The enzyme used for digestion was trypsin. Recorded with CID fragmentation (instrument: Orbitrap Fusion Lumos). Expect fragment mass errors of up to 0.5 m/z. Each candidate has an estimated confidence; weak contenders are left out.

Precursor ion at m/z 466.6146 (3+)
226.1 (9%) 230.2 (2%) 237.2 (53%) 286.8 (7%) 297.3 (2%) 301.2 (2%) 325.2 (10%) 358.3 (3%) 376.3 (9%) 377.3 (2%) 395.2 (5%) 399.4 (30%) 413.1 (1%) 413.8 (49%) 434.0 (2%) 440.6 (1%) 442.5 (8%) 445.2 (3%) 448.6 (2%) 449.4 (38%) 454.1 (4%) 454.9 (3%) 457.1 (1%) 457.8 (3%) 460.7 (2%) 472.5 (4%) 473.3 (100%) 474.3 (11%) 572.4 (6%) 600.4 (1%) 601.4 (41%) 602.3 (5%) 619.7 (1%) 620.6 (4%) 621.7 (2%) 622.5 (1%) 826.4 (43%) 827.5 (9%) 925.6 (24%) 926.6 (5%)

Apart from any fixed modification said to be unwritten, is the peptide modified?
Yes. Modification entry: a TMT 6/10/11-plex tag on the N-terminus and a TMT 6/10/11-plex tag on K8.

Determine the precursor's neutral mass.
Take the m/z, subtract 1.00728, multiply what remains by 3, and you get 1396.822 Da.

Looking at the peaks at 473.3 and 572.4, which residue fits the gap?
Here the gap is 99.1, a match for valine (V) with its residue mass of 99.1.

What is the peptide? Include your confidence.
  [TMT6plex]-NWAPQVPK[TMT6plex], 0.99

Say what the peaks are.
237.2 → y2++
286.8 → y3++
301.2 → b3++
358.3 → y1-H2O
376.3 → y1
377.3 → y1 iso1
399.4 → y5++
413.8 → b5++
473.3 → y2
474.3 → y2 iso1
572.4 → y3
601.4 → b3
602.3 → b3 iso1
826.4 → b5
827.5 → b5 iso1
925.6 → b6
926.6 → b6 iso1

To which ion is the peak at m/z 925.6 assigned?
The annotation at m/z 925.6 is b6, which stands for the first 6 residues (NWAPQV), charge 1+.

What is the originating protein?
Up-regulator of cell proliferation (URGCP, Q8TCY9), residues 105 to 112.

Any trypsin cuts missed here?
No missed sites.

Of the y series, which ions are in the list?
y1, y2, y3 and y5.